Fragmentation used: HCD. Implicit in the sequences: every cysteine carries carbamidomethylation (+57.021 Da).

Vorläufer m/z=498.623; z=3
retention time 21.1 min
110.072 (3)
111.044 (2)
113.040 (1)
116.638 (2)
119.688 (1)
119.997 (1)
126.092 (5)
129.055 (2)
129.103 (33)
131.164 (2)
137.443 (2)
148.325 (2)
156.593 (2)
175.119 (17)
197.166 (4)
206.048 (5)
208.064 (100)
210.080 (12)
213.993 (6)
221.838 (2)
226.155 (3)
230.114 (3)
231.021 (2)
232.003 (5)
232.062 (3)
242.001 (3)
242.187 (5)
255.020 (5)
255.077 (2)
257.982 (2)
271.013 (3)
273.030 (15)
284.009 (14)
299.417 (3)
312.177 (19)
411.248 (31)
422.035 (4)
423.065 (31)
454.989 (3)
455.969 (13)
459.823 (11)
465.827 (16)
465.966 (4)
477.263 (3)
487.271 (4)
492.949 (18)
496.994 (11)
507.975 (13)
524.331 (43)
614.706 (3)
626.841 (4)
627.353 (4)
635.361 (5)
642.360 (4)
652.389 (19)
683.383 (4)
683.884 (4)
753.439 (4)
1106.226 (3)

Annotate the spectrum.
y1 175.119, y2 312.177, y2 2+ 156.593, y3 411.248, y4 524.331, y5 652.389, y6 753.439, y10 2+ 626.841, y11 2+ 683.383, b2 242.187, y5-NH3 635.361, prec-NH3 3+ 492.949, imm. H 110.072, y11 2+ M+1 683.884

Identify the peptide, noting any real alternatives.
KLKQENTQLVHR
Confidence in the match: secure
Close rivals: -

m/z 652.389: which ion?
The ion observed at m/z 652.389 is y5. It represents the last 5 residues (QLVHR), charge 1+.

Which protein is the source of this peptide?
Rab11 family-interacting protein 4 (RAB11FIP4, Q86YS3), residues 367 to 378.

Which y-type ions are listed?
y1, y2, y3, y4, y5, y6, y10 and y11.

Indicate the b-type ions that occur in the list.
b2.